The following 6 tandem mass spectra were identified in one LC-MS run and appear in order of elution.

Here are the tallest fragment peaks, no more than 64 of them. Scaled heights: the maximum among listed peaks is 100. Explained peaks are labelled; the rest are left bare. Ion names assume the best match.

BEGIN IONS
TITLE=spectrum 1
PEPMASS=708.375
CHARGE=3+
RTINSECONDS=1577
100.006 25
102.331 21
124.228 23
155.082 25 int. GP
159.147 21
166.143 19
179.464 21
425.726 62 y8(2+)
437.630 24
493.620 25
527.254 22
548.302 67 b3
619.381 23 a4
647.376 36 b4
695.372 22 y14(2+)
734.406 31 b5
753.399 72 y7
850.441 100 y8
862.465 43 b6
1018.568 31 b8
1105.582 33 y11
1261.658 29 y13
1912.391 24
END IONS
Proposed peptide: [+304.2071]-GEGVSQVGPGTPPAPESPR (90%)
Formula: C85[13C]7H148N24[15N]2O31
Share of listed intensity explained: 72%
Cleavages seen: 7 of 18

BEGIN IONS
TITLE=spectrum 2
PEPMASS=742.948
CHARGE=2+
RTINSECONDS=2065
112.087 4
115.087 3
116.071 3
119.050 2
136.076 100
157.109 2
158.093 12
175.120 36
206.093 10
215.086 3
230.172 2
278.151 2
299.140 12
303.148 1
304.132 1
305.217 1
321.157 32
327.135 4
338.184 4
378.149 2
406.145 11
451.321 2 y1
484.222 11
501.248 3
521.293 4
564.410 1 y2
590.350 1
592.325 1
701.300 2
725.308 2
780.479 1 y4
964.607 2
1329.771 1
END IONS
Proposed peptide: [+304.2071]-GEITSEIK[+304.2071] (90%)
Formula: C53[13C]14H115N11[15N]4O21
Share of listed intensity explained: 2%
Cleavages seen: 3 of 7

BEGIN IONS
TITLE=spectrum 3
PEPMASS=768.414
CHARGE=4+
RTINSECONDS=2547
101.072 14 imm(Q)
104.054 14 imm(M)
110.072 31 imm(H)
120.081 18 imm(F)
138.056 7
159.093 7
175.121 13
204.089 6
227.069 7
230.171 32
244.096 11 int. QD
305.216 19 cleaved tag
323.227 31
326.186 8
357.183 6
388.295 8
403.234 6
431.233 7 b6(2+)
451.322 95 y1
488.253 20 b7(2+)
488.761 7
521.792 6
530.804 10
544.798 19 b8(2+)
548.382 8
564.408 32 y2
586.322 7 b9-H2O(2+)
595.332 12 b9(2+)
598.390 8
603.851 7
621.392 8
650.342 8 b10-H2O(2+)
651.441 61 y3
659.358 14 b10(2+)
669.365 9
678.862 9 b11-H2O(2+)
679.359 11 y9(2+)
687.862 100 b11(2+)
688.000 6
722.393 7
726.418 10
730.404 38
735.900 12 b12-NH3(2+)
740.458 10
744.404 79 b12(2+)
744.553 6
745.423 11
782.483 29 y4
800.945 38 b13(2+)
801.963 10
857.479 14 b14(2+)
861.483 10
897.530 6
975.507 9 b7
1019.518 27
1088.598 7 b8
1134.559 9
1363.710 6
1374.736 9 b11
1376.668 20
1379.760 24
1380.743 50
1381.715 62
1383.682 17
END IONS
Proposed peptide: [+304.2071]-FGGSAHNITQGIILQDSNMMSLK[+304.2071] (99%)
Formula: C121[13C]14H222N32[15N]4O40S2
Share of listed intensity explained: 57%
Cleavages seen: 13 of 22

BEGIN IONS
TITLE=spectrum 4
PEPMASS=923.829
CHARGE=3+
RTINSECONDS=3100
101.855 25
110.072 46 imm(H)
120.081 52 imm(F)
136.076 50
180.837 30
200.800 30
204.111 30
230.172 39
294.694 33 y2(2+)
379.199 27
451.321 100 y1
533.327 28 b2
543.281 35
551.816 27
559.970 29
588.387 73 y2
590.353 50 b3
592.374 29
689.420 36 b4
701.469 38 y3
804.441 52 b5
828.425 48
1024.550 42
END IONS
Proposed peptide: [+304.2071]-DLGVDETC[+57.0215]LFESEGLVLHK[+304.2071] (90%)
Formula: C110[13C]14H199N25[15N]4O39S
Share of listed intensity explained: 53%
Cleavages seen: 7 of 18

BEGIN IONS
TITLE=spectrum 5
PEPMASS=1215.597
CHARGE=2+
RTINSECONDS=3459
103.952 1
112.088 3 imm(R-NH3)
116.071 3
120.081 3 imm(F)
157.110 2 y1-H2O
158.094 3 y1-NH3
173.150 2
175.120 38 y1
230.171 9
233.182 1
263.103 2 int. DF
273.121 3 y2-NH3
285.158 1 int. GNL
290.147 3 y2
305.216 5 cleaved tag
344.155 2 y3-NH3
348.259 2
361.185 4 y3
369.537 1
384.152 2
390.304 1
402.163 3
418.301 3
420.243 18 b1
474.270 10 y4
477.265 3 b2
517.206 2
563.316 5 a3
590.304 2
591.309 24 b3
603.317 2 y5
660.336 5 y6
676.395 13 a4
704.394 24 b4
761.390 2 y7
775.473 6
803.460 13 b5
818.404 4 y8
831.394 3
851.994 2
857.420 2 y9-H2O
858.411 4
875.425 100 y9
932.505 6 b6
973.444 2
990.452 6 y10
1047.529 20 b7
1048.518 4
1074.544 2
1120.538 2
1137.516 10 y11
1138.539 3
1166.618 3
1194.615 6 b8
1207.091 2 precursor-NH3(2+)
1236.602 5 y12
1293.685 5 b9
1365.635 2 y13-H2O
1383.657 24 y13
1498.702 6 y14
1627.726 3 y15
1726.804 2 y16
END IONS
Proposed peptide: [+304.2071]-DGNLVEDFVFDGGTGEIADR (99%)
Formula: C99[13C]7H161N25[15N]2O38
Share of listed intensity explained: 86%
Cleavages seen: 19 of 19

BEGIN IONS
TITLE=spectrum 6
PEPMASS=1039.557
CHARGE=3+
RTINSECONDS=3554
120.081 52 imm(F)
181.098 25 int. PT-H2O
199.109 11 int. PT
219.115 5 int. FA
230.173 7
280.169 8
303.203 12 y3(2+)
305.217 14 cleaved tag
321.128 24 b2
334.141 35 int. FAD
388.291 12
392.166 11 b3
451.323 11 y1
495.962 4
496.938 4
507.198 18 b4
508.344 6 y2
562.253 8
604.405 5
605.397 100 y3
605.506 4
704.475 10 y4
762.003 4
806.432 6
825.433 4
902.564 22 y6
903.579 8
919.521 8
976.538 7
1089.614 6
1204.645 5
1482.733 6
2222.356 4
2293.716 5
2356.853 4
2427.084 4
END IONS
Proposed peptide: [+42.0106]-MFADLDYDIEEDK[+304.2071]LGIPTVPGK[+304.2071] (90%)
Formula: C129[13C]14H224N26[15N]4O44S
Share of listed intensity explained: 75%
Cleavages seen: 8 of 21

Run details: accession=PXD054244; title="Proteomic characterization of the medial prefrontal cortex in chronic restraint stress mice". Sample organism: Mus musculus. Sample details: material: medial prefrontal cortex. Digestion: trypsin. MS/MS acquired on Orbitrap Fusion Lumos.